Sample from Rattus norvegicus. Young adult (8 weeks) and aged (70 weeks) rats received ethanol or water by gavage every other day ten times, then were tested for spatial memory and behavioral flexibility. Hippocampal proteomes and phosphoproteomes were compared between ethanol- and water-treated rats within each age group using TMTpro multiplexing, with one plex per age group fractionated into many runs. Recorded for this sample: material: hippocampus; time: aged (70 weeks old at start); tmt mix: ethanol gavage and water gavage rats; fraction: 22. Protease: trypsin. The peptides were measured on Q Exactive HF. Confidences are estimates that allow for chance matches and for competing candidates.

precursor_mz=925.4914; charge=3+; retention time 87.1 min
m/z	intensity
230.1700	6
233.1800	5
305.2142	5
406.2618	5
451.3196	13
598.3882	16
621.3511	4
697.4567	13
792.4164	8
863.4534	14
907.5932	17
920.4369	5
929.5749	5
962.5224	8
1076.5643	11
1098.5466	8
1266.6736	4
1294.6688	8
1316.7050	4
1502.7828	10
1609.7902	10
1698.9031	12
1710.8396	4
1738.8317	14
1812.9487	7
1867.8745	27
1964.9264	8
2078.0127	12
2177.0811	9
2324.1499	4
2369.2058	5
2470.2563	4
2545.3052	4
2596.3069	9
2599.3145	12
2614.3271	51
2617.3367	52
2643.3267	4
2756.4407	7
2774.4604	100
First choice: (+304.21)-TSQGNAVNPVWEEEPIVFK(+304.21), carrying a sodium ion in place of a proton (+21.982 Da) at an undetermined site (90%)
From protein: 1-phosphatidylinositol 4,5-bisphosphate phosphodiesterase beta-1 (Plcb1, P10687)
Measured neutral mass: 2773.452 Da
What each peak is: 451.32 -> y1 | 598.39 -> y2 | 697.46 -> y3 | 907.59 -> y5 | 1316.71 -> y8 | 1502.78 -> y9 | 1698.90 -> y11 | 1812.95 -> y12 | 2369.21 -> y18 | 406.26 -> b1 | 621.35 -> b3 | 792.42 -> b5 | 863.45 -> b6 | 962.52 -> b7 | 1076.56 -> b8 | 1609.79 -> b12 | 1738.83 -> b13 | 1867.87 -> b14 | 1964.93 -> b15 | 2078.01 -> b16 | 2177.08 -> b17 | 2324.15 -> b18 | 1710.84 -> a13 | 2774.46 -> precursor | 305.21 -> tag ion